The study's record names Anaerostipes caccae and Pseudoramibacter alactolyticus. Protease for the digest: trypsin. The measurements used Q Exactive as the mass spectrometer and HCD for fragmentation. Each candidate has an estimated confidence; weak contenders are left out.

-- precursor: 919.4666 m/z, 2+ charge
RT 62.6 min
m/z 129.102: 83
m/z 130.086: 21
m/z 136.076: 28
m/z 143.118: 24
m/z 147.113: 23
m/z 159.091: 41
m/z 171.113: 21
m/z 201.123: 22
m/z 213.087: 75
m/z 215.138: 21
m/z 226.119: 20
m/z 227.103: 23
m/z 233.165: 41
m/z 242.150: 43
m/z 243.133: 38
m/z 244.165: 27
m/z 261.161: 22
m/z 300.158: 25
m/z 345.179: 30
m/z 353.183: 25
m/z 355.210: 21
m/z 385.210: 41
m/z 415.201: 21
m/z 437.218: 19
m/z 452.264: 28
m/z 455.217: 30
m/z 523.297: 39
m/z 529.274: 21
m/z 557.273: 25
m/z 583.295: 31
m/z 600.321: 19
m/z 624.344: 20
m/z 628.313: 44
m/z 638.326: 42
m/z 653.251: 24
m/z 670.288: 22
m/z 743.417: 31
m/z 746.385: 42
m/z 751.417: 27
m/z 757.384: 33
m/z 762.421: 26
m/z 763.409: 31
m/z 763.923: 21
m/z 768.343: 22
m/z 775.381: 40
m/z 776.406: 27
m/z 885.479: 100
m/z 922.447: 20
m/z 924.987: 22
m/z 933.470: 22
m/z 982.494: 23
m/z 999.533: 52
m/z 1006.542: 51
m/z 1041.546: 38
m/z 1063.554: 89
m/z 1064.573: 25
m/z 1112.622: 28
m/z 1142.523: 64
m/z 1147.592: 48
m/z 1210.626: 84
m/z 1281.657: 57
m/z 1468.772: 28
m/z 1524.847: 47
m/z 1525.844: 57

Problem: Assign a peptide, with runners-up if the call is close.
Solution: AGLEWAFGPFYNQLPK (99%)

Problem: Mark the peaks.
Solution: y9 1063.554; y10 1210.626; y1-H2O 129.102; y11 1281.657; y8 1006.542; b6 628.313; b3 242.150; W immonium 159.091; b7 775.381; Y immonium 136.076; y2 244.165; y6 762.421; b4-H2O 353.183; b5 557.273; int. GLE 300.158; y1 147.113; y1-NH3 130.086; a5 529.274

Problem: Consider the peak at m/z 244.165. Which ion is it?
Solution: m/z 244.165 is y2: the last 2 residues (PK), charge 1+.

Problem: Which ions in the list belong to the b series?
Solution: b3, b5, b6 and b7.